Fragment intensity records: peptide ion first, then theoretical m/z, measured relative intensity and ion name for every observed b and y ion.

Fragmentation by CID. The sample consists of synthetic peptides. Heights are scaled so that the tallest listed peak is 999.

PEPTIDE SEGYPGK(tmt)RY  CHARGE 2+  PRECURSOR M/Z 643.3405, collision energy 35
217.082	30	b2
274.103	70	b3
425.261	170	y5++
506.793	40	y6++
535.303	999	y7++
552.804	80	b8++
591.241	10	b6
599.825	20	y8++
752.462	10	y4
849.514	160	y5
948.499	10	b7
1069.599	20	y7

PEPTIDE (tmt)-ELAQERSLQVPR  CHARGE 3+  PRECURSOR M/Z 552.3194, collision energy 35
175.119	66	y1
272.172	171	y2
359.213	145	b1
371.240	105	y3
428.262	552	y7++
472.297	210	b2
478.772	276	b6++
492.783	53	y8++
499.299	250	y4
522.288	105	b7++
578.830	158	b8++
592.331	79	y10++
612.383	197	y5
642.859	999	b9++
648.873	486	y11++
671.393	263	b4
692.393	868	b10++
699.415	447	y6
740.920	223	b11++
800.435	250	b5
1284.711	13	b9

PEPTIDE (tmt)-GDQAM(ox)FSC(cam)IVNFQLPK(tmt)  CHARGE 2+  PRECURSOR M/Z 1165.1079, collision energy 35
376.276	384	y1
402.219	154	b2
473.328	999	y2
586.413	230	y3
601.314	77	b4
714.471	77	y4
748.350	77	b5
861.540	230	y5
895.418	77	b6
975.582	384	y6
1074.651	230	y7
1142.481	154	b8
1255.565	154	b9
1354.633	230	b10
1434.798	77	y10
1468.676	154	b11
1615.745	154	b12
1743.803	154	b13
1856.887	384	b14